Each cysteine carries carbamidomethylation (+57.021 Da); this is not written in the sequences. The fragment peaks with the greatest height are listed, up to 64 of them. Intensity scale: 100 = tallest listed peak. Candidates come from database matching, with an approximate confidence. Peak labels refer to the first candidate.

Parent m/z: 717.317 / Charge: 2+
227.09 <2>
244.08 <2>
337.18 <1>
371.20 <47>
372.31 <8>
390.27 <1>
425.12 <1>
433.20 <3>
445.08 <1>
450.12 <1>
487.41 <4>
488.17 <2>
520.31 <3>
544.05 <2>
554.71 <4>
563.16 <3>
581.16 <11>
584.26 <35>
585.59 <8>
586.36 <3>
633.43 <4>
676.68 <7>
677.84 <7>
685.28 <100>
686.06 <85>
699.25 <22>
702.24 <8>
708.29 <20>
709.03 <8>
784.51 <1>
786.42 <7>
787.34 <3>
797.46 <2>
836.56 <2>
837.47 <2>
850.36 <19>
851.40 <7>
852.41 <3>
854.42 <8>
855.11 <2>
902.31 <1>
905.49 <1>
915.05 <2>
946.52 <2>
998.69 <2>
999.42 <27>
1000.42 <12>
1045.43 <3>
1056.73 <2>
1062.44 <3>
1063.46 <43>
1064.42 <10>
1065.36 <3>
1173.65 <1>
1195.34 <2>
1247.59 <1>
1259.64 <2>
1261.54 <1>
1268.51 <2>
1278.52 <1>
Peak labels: 371.20 [y3]; 633.43 [y5]; 850.36 [y7]; 1062.44 [y9]; 244.08 [b2]; 584.26 [b5]; 1063.46 [b9]; 581.16 [b10 2+]; 708.29 [precursor-H2O 2+]; 851.40 [y7 13C]; 1064.42 [b9 13C]
Interpretation: SRQPDGCM(ox)DPVR
Probability correct: 0.99
Also possible: n/a
Mods: oxidation on M8 | Matched intensity: 35% | From protein: NEDD4-like E3 ubiquitin-protein ligase WWP1 (WWP1, Q9H0M0) | Position in protein: 329-340 | Precursor neutral mass: 1432.619 Da | Residues whose order the peaks leave open: S1-R2, P4-D5, G6-C7, M8-D9, V11-R12

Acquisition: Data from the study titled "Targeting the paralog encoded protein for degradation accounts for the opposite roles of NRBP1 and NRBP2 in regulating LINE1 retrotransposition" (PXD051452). The sample is from Homo sapiens. For digestion, trypsin was used. Fragment tolerance: 0.5 m/z.